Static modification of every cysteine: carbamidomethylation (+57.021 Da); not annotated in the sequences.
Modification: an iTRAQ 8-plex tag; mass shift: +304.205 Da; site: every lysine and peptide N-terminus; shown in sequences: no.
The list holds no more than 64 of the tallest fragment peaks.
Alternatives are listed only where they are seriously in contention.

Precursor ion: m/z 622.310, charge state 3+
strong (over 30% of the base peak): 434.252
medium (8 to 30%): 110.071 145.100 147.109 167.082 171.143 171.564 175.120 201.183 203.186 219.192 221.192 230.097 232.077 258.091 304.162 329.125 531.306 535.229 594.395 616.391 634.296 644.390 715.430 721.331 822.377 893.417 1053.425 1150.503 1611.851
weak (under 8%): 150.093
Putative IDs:
1) EPLAPCATSVACER: high
Modifications: only the fixed ones | Bonds covered: 11 of 13 | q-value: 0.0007 | Measured neutral mass: 1863.908 Da
Ions assigned: 175.120 (y1); 304.162 (y2); 535.229 (y4); 634.296 (y5); 721.331 (y6); 822.377 (y7); 893.417 (y8); 1150.503 (y10); 434.252 (b1); 531.306 (b2); 644.390 (b3); 715.430 (b4); 616.391 (a3); 230.097 (PC-CO internal); 232.077 (CA internal); 258.091 (PC internal)

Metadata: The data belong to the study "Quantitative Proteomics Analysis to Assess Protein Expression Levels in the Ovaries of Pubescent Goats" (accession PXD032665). Sample species: Capra hircus. Conditions of this sample: strain: Anhui white goat; material: ovary; itraq mix: prepubertal and pubertal ovaries. The digestion used trypsin. For these measurements the instrument was Q Exactive HF.